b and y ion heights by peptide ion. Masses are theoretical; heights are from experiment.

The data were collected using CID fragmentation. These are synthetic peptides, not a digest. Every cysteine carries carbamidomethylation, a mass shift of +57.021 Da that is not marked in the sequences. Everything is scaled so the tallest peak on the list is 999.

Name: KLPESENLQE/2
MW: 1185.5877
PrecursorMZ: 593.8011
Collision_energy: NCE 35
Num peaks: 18
242.186 240 b2
276.119 150 y2
278.160 80 b5²⁺
389.203 90 y3
399.703 20 b7²⁺
456.245 230 b8²⁺
468.282 140 b4
503.246 150 y4
520.275 999 b9²⁺
555.314 80 b5
632.289 30 y5
684.356 110 b6
719.321 100 y6
798.399 250 b7
848.363 30 y7
911.483 689 b8
945.416 529 y8
1039.542 440 b9

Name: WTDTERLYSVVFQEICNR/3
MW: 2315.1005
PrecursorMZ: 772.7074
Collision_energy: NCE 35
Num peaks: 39
288.134 20 b2
289.162 190 y2
395.180 30 b6²⁺
403.161 60 b3
410.193 90 y6²⁺
449.193 839 y3
451.722 80 b7²⁺
483.727 350 y7²⁺
504.209 60 b4
533.254 170 b8²⁺
562.277 799 y4
576.770 100 b9²⁺
582.795 120 y9²⁺
626.304 519 b10²⁺
633.251 60 b5
675.838 659 b11²⁺
691.319 999 y5
707.843 240 y11²⁺
749.372 340 b12²⁺
764.385 290 y12²⁺
789.353 100 b6
813.402 470 b13²⁺
819.378 669 y6
842.435 70 y13²⁺
877.923 529 b14²⁺
902.437 130 b7
906.957 60 y14²⁺
934.465 529 b15²⁺
957.481 90 y15²⁺
966.446 999 y7
1014.480 410 b16²⁺
1065.500 509 b8
1071.502 320 b17²⁺
1152.532 80 b9
1164.583 110 y9
1251.615 260 y10
1350.669 330 b11
1497.737 70 b12
1754.838 10 b14

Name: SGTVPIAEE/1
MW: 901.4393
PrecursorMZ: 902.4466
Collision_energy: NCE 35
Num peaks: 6
348.140 20 y3
555.314 60 b6
558.277 999 y5
626.351 70 b7
657.345 40 y6
755.393 120 b8

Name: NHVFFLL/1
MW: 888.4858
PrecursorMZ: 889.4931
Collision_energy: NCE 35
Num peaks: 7
252.109 30 b2
351.178 180 b3
498.246 170 b4
638.391 20 y5
645.314 380 b5
758.398 999 b6
775.450 20 y6

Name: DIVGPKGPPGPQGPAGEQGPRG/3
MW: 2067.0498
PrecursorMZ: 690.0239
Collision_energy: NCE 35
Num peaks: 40
229.118 70 b2
328.187 60 b3
329.193 70 y3
382.719 30 b8²⁺
385.208 50 b4
386.215 200 y4
431.245 20 b9²⁺
434.717 500 y9²⁺
459.756 20 b10²⁺
463.228 490 y10²⁺
508.282 20 b11²⁺
514.273 140 y5
572.311 300 b12²⁺
575.784 420 y12²⁺
600.822 999 b13²⁺
610.356 50 b6
643.316 80 y6
649.349 50 b14²⁺
652.821 110 y14²⁺
667.377 50 b7
700.337 290 y7
701.347 130 y15²⁺
713.378 90 b16²⁺
729.858 60 y16²⁺
764.430 40 b8
771.374 60 y8
777.899 150 b17²⁺
793.905 20 y17²⁺
841.928 420 b18²⁺
861.483 50 b9
868.427 619 y9
870.439 490 b19²⁺
918.504 250 b10
920.477 320 y20²⁺
925.449 390 y10
1053.507 30 y11
1143.616 230 b12
1150.560 20 y12
1200.637 160 b13
1207.581 10 y13

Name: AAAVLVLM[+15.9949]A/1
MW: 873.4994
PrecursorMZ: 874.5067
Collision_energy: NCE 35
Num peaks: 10
313.187 20 b4
350.174 50 y3
426.271 140 b5
449.243 100 y4
525.340 509 b6
562.327 110 y5
638.424 549 b7
661.395 70 y6
732.432 40 y7
785.459 999 b8

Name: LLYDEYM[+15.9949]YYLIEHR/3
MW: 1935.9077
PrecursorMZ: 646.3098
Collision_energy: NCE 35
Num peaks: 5
227.175 40 b2
716.832 30 y10²⁺
774.345 100 y11²⁺
855.877 999 y12²⁺
912.419 60 y13²⁺